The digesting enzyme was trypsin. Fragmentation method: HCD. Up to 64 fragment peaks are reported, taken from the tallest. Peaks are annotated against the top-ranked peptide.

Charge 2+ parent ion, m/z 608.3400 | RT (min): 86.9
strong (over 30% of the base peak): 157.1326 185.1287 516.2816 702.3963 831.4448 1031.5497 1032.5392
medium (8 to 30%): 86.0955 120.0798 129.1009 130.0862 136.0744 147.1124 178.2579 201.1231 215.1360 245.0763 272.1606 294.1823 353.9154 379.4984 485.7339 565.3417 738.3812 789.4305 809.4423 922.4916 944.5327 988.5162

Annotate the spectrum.
y(1) +K = 147.1124, y(2) +F = 294.1823, y(5) +TGI = 565.3417, y(6) +H = 702.3963, y(7) +E = 831.4448, y(8) +L = 944.5327, y(9) +S = 1031.5497, y(9)(2+) = 516.2816, b(2) +AI = 185.1287, b(3) +S = 272.1606, b(9) = 922.4916, y(1)-NH3 = 130.0862, a(2) = 157.1326, IS internal = 201.1231, imm. L/I = 86.0955, imm. F = 120.0798

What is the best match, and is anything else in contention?
AISLEHTGIFK
Estimated confidence: firm

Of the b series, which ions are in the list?
b2, b3 and b9.